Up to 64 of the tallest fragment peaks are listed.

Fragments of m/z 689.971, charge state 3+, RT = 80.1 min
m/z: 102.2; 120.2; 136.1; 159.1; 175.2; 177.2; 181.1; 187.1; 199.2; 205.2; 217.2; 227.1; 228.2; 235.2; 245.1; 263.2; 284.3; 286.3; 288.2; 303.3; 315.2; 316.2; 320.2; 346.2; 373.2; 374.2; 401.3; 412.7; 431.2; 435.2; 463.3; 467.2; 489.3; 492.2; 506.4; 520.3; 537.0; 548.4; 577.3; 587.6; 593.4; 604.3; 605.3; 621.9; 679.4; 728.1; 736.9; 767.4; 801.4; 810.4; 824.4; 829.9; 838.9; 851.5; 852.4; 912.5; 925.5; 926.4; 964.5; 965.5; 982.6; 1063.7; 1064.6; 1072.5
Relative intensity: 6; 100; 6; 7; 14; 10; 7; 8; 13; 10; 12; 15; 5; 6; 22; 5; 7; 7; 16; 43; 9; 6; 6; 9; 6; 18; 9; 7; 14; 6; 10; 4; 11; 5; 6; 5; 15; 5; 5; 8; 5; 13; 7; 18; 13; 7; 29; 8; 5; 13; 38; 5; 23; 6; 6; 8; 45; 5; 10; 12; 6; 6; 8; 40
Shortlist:
#1 EDFGFDDGLFTGYDADKR: high
Mods: none
Molecular formula: C92H126N22O33
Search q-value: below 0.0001
Observed mass: 2066.891 Da
Order not fixed by the main ion series: E1-D2, A15-D16
Labelled peaks:
ion	m/z
Imm-F	120.2
y8	925.5
y2	303.3
y9	1072.5
y7	824.4
y13++	736.9
y15++	838.9
b2	245.1
y11++	621.9
b3-H2O	374.2
y9++	537.0
b2-H2O	227.1
b4-H2O	431.2
y1	175.2
y12++	679.4
y14++	810.4
y5	604.3
a2	217.2
y4	489.3
y8++	463.3
y3-NH3	401.3
y16++	912.5
y6	767.4
y2-NH3	286.3
y5 isotope	605.3
a1	102.2
Imm-Y	136.1
y10++	593.4
y8 isotope	926.4
y15-H2O++	829.9
y14-H2O++	801.4

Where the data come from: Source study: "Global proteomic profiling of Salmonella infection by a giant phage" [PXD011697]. Sample: Salmonella phage SPN3US. Experimental condition: material: cells; medium: M9CA medium with glucose. Peptides were produced with trypsin as the protease. Instrument | Orbitrap Fusion Lumos. MS2 resolution: low (0.5 m/z tolerance).